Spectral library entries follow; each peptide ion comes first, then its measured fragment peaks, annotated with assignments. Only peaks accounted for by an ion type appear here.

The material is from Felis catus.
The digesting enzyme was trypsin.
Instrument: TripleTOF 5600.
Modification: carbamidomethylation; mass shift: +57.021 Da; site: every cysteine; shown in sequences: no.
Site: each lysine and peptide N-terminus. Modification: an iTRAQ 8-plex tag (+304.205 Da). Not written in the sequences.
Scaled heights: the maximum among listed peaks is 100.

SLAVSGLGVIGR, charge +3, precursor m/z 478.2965
m_z = 576.3641 | relInt = 100 | assignment = b3
m_z = 501.3146 | relInt = 68 | assignment = y5
m_z = 505.3279 | relInt = 66 | assignment = b2
m_z = 175.1196 | relInt = 48 | assignment = y1
m_z = 758.4516 | relInt = 46 | assignment = y8
m_z = 392.2432 | relInt = 44 | assignment = b1
m_z = 158.0929 | relInt = 28 | assignment = y1-NH3
m_z = 215.1141 | relInt = 21 | assignment = y2-NH3
m_z = 232.1418 | relInt = 20 | assignment = y2
m_z = 671.4094 | relInt = 19 | assignment = y7
m_z = 345.2255 | relInt = 16 | assignment = y3
m_z = 675.4313 | relInt = 16 | assignment = b4
m_z = 143.1172 | relInt = 14 | assignment = int. AV-CO
m_z = 487.3275 | relInt = 14 | assignment = b2-H2O
m_z = 328.1989 | relInt = 13 | assignment = y3-NH3
m_z = 305.2111 | relInt = 10 | assignment = cleaved tag
m_z = 548.3636 | relInt = 10 | assignment = a3
m_z = 112.0882 | relInt = 10 | assignment = imm R-NH3
m_z = 315.1655 | relInt = 10 | assignment = int. AVSG
m_z = 171.1135 | relInt = 8 | assignment = int. AV
m_z = 819.4999 | relInt = 8 | assignment = b6
m_z = 228.1346 | relInt = 7 | assignment = int. GLG
m_z = 157.0966 | relInt = 7 | assignment = int. GV
m_z = 857.5189 | relInt = 6 | assignment = y9
Match confidence: high

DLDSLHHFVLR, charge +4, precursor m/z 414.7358
m_z = 110.0728 | relInt = 100 | assignment = imm H
m_z = 305.2126 | relInt = 65 | assignment = cleaved tag
m_z = 420.2386 | relInt = 61 | assignment = b1
m_z = 671.3989 | relInt = 57 | assignment = y5
m_z = 505.3285 | relInt = 45 | assignment = a2
m_z = 534.3423 | relInt = 39 | assignment = y4
m_z = 175.1199 | relInt = 22 | assignment = y1
m_z = 808.4591 | relInt = 22 | assignment = y6
m_z = 392.2428 | relInt = 20 | assignment = a1
m_z = 285.1350 | relInt = 17 | assignment = int. HF
m_z = 257.1414 | relInt = 12 | assignment = int. HF-CO
m_z = 275.1275 | relInt = 10 | assignment = int. HH
m_z = 387.2746 | relInt = 10 | assignment = y3
m_z = 229.1198 | relInt = 8 | assignment = int. LD
m_z = 271.1777 | relInt = 8 | assignment = y2-NH3
m_z = 201.1252 | relInt = 7 | assignment = int. SL
m_z = 288.2048 | relInt = 7 | assignment = y2
m_z = 384.2050 | relInt = 7 | assignment = int. HFV
m_z = 338.1838 | relInt = 6 | assignment = int. SLH
m_z = 320.1739 | relInt = 5 | assignment = int. SLH-H2O
m_z = 251.1511 | relInt = 5 | assignment = int. LH
m_z = 173.1305 | relInt = 5 | assignment = int. SL-CO
m_z = 158.0933 | relInt = 4 | assignment = y1-NH3
m_z = 1123.6094 | relInt = 4 | assignment = y9
m_z = 183.1122 | relInt = 3 | assignment = int. SL-H2O
m_z = 453.2083 | relInt = 3 | assignment = int. DSLH
Match confidence: high

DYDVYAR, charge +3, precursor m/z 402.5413
m_z = 136.0750 | relInt = 100 | assignment = imm Y
m_z = 420.2314 | relInt = 97 | assignment = b1
m_z = 175.1175 | relInt = 55 | assignment = y1
m_z = 409.2239 | relInt = 53 | assignment = y3
m_z = 508.2888 | relInt = 46 | assignment = y4
m_z = 555.3073 | relInt = 29 | assignment = a2
m_z = 623.3170 | relInt = 28 | assignment = y5
m_z = 246.1557 | relInt = 24 | assignment = y2
m_z = 229.1296 | relInt = 14 | assignment = y2-NH3
m_z = 583.2964 | relInt = 14 | assignment = b2
m_z = 392.1972 | relInt = 12 | assignment = y3-NH3
m_z = 491.2599 | relInt = 11 | assignment = y4-NH3
m_z = 606.2885 | relInt = 10 | assignment = y5-NH3
m_z = 786.3647 | relInt = 4 | assignment = y6
Match confidence: high

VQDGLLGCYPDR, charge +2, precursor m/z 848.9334
m_z = 1696.8611 | relInt = 100 | assignment = p
m_z = 1050.5093 | relInt = 15 | assignment = y9
m_z = 175.1183 | relInt = 11 | assignment = y1
m_z = 647.3704 | relInt = 9 | assignment = b3
m_z = 1293.5999 | relInt = 7 | assignment = y11
m_z = 1293.6316 | relInt = 7 | assignment = b9-NH3
m_z = 370.1737 | relInt = 6 | assignment = y3-NH3
m_z = 767.3260 | relInt = 5 | assignment = y6
m_z = 387.1982 | relInt = 5 | assignment = y3
m_z = 376.2818 | relInt = 4 | assignment = a1
m_z = 880.3866 | relInt = 4 | assignment = y7
m_z = 305.2120 | relInt = 4 | assignment = cleaved tag
m_z = 1165.5239 | relInt = 4 | assignment = y10
m_z = 532.3408 | relInt = 3 | assignment = b2
m_z = 1276.5653 | relInt = 3 | assignment = y11-NH3
m_z = 404.2847 | relInt = 3 | assignment = b1
m_z = 550.2652 | relInt = 2 | assignment = y4
m_z = 817.4579 | relInt = 2 | assignment = b5
m_z = 930.5379 | relInt = 2 | assignment = b6
m_z = 533.2397 | relInt = 2 | assignment = y4-NH3
m_z = 136.0741 | relInt = 2 | assignment = imm Y
Match confidence: high

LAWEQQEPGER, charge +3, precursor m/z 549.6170
m_z = 418.2956 | relInt = 100 | assignment = b1
m_z = 458.2353 | relInt = 79 | assignment = y4
m_z = 489.3256 | relInt = 78 | assignment = b2
m_z = 175.1197 | relInt = 51 | assignment = y1
m_z = 159.0924 | relInt = 50 | assignment = imm W
m_z = 305.2129 | relInt = 33 | assignment = cleaved tag
m_z = 441.2084 | relInt = 29 | assignment = y4-NH3
m_z = 361.1838 | relInt = 16 | assignment = y3
m_z = 675.4167 | relInt = 15 | assignment = b3
m_z = 715.3345 | relInt = 13 | assignment = y6
m_z = 954.4251 | relInt = 12 | assignment = y8-H2O
m_z = 390.2967 | relInt = 12 | assignment = a1
m_z = 843.3950 | relInt = 11 | assignment = y7
m_z = 826.3599 | relInt = 10 | assignment = y7-NH3
m_z = 804.4518 | relInt = 9 | assignment = b4
m_z = 284.1232 | relInt = 9 | assignment = int. EPG
m_z = 698.3176 | relInt = 8 | assignment = y6-NH3
m_z = 155.0797 | relInt = 7 | assignment = int. PG
Match confidence: high

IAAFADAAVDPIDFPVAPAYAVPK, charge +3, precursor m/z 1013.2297
m_z = 548.3702 | relInt = 100 | assignment = y2
m_z = 1249.6808 | relInt = 33 | assignment = b10
m_z = 1035.5607 | relInt = 31 | assignment = b8
m_z = 326.1712 | relInt = 31 | assignment = int. DPI
m_z = 418.2925 | relInt = 29 | assignment = b1
m_z = 403.1989 | relInt = 24 | assignment = int. APAY
m_z = 964.5428 | relInt = 20 | assignment = b7
m_z = 893.4985 | relInt = 19 | assignment = b6
m_z = 707.4432 | relInt = 15 | assignment = b4
m_z = 560.3754 | relInt = 14 | assignment = b3
m_z = 441.1975 | relInt = 14 | assignment = int. DPID
m_z = 489.3327 | relInt = 13 | assignment = b2
m_z = 197.1291 | relInt = 12 | assignment = int. PV
m_z = 332.1607 | relInt = 10 | assignment = int. PAY
m_z = 268.1654 | relInt = 10 | assignment = int. PVA
m_z = 169.1339 | relInt = 10 | assignment = int. PV-CO
m_z = 183.1493 | relInt = 9 | assignment = int. PI-CO
m_z = 451.3175 | relInt = 9 | assignment = y1
m_z = 1134.6279 | relInt = 9 | assignment = b9
m_z = 1049.6466 | relInt = 9 | assignment = y7
m_z = 778.4697 | relInt = 8 | assignment = b5
m_z = 305.2097 | relInt = 5 | assignment = cleaved tag
m_z = 647.4424 | relInt = 5 | assignment = y3
m_z = 718.4708 | relInt = 5 | assignment = y4
m_z = 211.1430 | relInt = 5 | assignment = int. PI
m_z = 390.2997 | relInt = 4 | assignment = a1
m_z = 240.1331 | relInt = 3 | assignment = int. APA
Match confidence: high